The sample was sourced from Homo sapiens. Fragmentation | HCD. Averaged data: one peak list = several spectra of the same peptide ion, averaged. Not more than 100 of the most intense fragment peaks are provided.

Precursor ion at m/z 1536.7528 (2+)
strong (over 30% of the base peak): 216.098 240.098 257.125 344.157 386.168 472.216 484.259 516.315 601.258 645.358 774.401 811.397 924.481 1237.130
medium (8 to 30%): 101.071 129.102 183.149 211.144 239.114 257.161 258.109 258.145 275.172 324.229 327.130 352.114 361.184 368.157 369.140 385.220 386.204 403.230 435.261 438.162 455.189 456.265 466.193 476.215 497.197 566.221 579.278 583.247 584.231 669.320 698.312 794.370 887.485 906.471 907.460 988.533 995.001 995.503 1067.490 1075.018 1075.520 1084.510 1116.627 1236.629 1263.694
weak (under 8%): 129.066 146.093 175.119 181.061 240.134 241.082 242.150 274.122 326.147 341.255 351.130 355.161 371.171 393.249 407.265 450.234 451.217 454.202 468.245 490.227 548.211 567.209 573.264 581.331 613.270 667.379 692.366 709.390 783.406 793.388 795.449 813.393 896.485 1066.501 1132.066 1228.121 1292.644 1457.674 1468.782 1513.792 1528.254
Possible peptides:
  SQQQEPLLC(cam)PSYQSYFKTIEELQQK (high, 99%)
PTMs: carbamidomethylation on C9
Calculated monoisotopic mass: 3071.4910 Da
Intensity explained: 76%
Bonds covered: 18 of 24
Peak assignments: 601.258 [b5], 257.125 [int QQ], 472.216 [b4], 924.481 [b8], 344.157 [b3], 386.168 [int QQE], 216.098 [b2], 240.098 [int QE-H2O], 774.401 [y6], 516.315 [y4], 484.259 [int PLLC(cam)], 811.397 [b7], 645.358 [y5], 988.533 [y8], 368.157 [int QQE-H2O], 385.220 [y3-H2O], 386.204 [y3-NH3], 1084.510 [b9], 583.247 [b5-H2O], 584.231 [b5-NH3], 1236.629 [y20++], 258.109 [int QE], 403.230 [y3], 324.229 [int PLL], 211.144 [int PL], 275.172 [y2], 258.145 [y2-NH3], 455.189 [b4-NH3], 887.485 [y7], 907.460 [b8-NH3], 183.149 [int PL-CO], 995.503 [y16++ iso1], 327.130 [b3-NH3], 1075.520 [y17++ iso1], 257.161 [y2-H2O], 1116.627 [y9], 101.071 [Q immonium], 1263.694 [y10], 466.193 [int SYQS], 794.370 [b7-NH3], 1067.490 [b9-NH3], 129.102 [y1-H2O], 995.001 [y16++], 906.471 [b8-H2O], 476.215 [int PSYQ], 1075.018 [y17++], 698.312 [b6], 793.388 [b7-H2O], 1513.792 [y12], 573.264 [a5], 355.161 [int QEP], 326.147 [b3-H2O], 1066.501 [b9-H2O], 468.245 [int QEPL], 1228.121 [y20-NH3++], 896.485 [a8], 371.171 [int LC(cam)P], 783.406 [a7], 242.150 [int LQ], 1292.644 [y21-NH3++], 454.202 [b4-H2O], 1528.254 [parent-NH3++], 274.122 [int LC(cam)]